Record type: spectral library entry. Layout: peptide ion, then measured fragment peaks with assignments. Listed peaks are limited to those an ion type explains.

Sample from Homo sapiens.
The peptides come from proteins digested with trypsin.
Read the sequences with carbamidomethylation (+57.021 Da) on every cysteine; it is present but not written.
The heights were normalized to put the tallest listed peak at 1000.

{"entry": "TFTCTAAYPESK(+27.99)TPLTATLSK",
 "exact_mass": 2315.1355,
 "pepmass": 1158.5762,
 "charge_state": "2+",
 "peakList": [[143.0819,34,"int AA"],[221.1290,27,"a2"],[249.1244,48,"b2"],[262.0852,23,"int TC"],[350.1724,24,"b3"],[492.1886,21,"b4-18"],[519.3128,35,"y5"],[571.2746,62,"int PESK(+27.99)T"],[620.3584,38,"y6"],[664.2753,57,"b6-18"],[682.2869,31,"b6"],[700.8882,26,"y13^2"],[735.3131,119,"b7-18"],[753.3131,52,"b7"],[830.5000,281,"y8"],[898.3774,67,"b8-18"],[916.4014,24,"b8"],[931.5483,69,"y9"],[1087.6277,30,"y10"],[1174.6602,67,"y11"],[1382.7472,67,"y13-18"],[1400.7642,1000,"y13"],[1563.8253,263,"y14"],[1634.8612,145,"y15"],[1705.8899,42,"y16"]]}
Estimated confidence: probable, 90%

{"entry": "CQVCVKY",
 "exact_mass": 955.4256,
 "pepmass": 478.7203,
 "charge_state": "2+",
 "peakList": [[182.0807,353,"y1"],[228.1708,279,"int VK"],[232.1118,172,"int VC-28"],[260.1056,466,"int VC"],[272.0695,232,"b2-17"],[289.0962,948,"b2"],[293.1510,110,"y2-17"],[310.1759,1000,"y2"],[359.1716,200,"int VCV"],[371.1361,348,"b3-17"],[388.1610,511,"b3"],[409.2486,136,"y3"],[469.7168,104,"p-18^2"],[470.2116,116,"p-17^2"],[548.1907,227,"b4"],[569.2723,521,"y4"],[668.3422,680,"y5"],[779.3752,454,"y6-17"]]}
Estimated confidence: confident, 99%